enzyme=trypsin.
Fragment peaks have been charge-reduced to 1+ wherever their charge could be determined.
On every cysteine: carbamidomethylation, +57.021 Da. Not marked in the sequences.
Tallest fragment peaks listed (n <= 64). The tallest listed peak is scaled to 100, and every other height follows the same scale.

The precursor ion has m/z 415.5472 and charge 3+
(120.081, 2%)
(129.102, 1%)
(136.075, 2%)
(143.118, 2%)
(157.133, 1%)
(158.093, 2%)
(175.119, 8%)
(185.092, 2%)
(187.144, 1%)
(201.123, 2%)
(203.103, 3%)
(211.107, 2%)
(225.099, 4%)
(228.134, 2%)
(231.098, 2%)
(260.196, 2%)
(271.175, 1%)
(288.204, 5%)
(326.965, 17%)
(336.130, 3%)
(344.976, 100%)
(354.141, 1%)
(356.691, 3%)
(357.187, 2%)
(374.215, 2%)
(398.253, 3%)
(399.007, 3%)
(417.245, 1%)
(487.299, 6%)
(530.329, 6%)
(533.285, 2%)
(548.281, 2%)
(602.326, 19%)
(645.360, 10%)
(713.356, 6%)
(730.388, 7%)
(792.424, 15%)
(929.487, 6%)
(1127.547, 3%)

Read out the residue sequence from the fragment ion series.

With m/z 415.5472 and charge 3+, the precursor has a neutral mass of 1243.620 Da.

Series: y; read from: C-terminus; start: water plus a proton (19.018):
y1 175.119: +156.101 = R
y2 288.204: +113.085 = L/I
y3 417.245: +129.041 = E
y4 530.329: +113.084 = L/I
y5 645.360: +115.031 = D
y6 792.424: +147.064 = F
y7 929.487: +137.063 = H
Gap from the last y ion to MH+: 315.14 = a gap, perhaps E + W

These steps get as far as <315.14>HFDLELR, leaving the gaps open. Mass does not tell L from I, so L stands for either.

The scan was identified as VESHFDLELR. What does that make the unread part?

- VES: calculated 315.143, observed 315.14
The peptide's calculated mass is 1243.620 Da.

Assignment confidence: 0.99
Explained peaks: {"imm F": 120.081, "y1-NH3": 158.093, "y1": 175.119, "a2": 201.123, "b2-H2O": 211.107, "y2-NH3": 271.175, "y2": 288.204, "internal ESH-H2O": 336.130, "internal ESH": 354.141, "y3": 417.245, "y4": 530.329, "y5": 645.360, "y6": 792.424, "y7": 929.487, "y9-H2O": 1127.547}